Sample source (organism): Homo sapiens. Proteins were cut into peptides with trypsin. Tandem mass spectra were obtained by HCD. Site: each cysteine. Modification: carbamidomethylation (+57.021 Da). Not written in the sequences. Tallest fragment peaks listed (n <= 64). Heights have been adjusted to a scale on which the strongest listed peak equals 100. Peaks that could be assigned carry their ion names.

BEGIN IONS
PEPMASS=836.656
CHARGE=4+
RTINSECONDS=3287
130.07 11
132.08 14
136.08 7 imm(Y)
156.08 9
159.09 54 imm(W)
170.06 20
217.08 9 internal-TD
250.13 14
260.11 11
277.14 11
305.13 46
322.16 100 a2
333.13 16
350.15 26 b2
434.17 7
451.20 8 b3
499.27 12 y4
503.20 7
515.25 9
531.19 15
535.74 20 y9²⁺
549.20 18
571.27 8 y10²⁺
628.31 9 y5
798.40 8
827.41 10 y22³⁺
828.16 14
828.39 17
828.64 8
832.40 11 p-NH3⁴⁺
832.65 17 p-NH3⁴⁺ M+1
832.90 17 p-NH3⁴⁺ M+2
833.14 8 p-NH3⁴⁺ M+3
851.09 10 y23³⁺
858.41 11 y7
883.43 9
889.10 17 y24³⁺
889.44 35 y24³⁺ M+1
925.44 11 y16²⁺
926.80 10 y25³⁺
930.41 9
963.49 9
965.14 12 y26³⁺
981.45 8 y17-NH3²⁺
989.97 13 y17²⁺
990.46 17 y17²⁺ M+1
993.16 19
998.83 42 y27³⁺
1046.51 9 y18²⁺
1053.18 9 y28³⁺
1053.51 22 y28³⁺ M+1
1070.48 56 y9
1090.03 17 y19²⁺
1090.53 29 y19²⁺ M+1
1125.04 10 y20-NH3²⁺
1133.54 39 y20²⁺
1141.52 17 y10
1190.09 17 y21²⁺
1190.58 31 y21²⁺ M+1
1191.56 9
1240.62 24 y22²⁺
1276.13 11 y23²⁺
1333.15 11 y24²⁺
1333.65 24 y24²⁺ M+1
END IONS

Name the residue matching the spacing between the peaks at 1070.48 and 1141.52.
The observed gap, 71.04, agrees with the residue mass of alanine (A), 71.04.

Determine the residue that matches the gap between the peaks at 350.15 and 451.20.
The gap equals 101.05 and corresponds to threonine (T), which has a residue mass of 101.05.

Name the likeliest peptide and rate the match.
WYTDINATLSSLESKDHLQAPDTEEHNTK (99%)

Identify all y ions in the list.
y4, y5, y7, y9, y10, y16, y17, y18, y19, y20, y21, y22, y23, y24, y25, y26, y27 and y28.

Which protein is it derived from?
Dynein axonemal assembly factor 11 (DNAAF11, Q86X45), residues 210 to 238.